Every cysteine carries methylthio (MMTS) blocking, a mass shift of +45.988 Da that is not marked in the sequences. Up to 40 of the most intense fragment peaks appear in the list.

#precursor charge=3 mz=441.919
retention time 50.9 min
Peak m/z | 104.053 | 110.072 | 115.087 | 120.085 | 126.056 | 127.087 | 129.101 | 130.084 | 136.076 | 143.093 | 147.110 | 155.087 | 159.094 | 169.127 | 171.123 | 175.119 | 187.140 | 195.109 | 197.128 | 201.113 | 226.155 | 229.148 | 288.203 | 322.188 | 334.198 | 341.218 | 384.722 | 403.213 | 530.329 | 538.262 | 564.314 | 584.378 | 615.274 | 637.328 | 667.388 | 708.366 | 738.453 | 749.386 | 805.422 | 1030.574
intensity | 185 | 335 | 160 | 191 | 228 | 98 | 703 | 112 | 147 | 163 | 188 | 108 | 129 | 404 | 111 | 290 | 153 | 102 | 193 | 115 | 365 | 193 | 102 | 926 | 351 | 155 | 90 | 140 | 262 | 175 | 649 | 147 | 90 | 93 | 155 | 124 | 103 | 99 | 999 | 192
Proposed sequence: VPPPKPAVTDFR, almost certain, 99%
Elemental formula: C62H98N16O16 | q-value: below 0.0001 | Protein match: Myosin light chain kinase, smooth muscle (Mylk, P11799) | Residues: 983-994 | Observed mass: 1322.735 Da | Residues the ladder does not order: V1-P2, P4-K5, T9-D10
Peak assignments:
| m/z | ion |
|---|---|
| 175.119 | y1 |
| 197.128 | b2 |
| 322.188 | y2 |
| 403.213 | y7^2+ |
| 538.262 | y4 |
| 564.314 | y10^2+ |
| 637.328 | y5 |
| 708.366 | y6 |
| 805.422 | y7 |
| 1030.574 | y9 |

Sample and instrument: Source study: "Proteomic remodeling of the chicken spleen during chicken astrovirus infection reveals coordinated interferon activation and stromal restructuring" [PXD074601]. Sample from Gallus gallus. Experimental condition: strain: specific-pathogen-free White Leghorn; material: spleen; time: 4 days post-infection. The digest was prepared with trypsin. Recorded on Q Exactive.